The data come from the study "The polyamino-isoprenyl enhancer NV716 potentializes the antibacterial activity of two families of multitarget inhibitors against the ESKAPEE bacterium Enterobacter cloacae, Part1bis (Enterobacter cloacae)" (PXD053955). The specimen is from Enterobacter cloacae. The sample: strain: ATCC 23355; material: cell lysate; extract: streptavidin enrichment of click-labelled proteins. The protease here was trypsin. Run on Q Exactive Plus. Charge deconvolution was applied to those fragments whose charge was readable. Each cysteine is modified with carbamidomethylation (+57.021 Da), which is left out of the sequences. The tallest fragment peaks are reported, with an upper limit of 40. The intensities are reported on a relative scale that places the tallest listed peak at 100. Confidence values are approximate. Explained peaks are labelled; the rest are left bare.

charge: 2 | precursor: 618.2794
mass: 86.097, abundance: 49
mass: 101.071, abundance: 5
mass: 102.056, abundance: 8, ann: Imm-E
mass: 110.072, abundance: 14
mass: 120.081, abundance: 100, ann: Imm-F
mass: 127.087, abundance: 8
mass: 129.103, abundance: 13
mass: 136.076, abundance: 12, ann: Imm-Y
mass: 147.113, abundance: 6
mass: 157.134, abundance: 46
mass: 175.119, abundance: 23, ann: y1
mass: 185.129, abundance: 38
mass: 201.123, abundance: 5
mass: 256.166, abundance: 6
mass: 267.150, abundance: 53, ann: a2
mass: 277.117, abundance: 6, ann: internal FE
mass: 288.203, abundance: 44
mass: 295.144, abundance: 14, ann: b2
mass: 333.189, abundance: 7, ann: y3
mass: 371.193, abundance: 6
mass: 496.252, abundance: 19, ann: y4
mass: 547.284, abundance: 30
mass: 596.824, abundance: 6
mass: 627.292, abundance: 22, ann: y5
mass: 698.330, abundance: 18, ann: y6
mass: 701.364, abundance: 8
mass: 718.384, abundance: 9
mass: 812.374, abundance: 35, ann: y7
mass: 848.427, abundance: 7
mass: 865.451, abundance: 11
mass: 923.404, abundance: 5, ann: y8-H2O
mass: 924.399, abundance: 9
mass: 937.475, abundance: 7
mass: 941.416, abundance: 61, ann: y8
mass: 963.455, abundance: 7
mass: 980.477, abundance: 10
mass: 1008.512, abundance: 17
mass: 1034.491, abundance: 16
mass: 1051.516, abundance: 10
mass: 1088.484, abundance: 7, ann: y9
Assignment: FFENAMYASR [high, 99%]
Precursor mass error: +0.1 ppm; Intensity explained: 50%; Bond coverage: 8 of 9; Order not fixed by the main ion series: A8-S9